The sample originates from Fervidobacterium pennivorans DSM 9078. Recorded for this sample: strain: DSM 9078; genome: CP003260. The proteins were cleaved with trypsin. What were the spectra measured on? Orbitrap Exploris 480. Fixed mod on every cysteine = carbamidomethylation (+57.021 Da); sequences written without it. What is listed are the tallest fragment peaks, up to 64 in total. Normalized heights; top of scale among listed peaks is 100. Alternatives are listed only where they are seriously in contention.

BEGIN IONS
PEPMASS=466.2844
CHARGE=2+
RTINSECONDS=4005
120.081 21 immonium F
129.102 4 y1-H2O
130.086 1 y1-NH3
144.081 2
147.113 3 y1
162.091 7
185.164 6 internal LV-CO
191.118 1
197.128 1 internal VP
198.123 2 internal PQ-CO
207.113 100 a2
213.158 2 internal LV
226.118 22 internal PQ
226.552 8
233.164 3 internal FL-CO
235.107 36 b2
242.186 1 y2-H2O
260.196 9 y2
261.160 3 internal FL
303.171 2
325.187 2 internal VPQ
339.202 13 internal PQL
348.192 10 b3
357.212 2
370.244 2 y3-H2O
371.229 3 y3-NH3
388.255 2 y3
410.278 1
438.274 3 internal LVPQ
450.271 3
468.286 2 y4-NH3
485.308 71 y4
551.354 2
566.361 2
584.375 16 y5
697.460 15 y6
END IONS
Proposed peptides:
1) SFLVPQLK | 0.99
PTMs: none | Chemical formula: C45H74N10O11 | Error: +0.4 ppm | Matched intensity: 92% | Organism: Fervidobacterium pennivorans | Neutral mass: 930.554 Da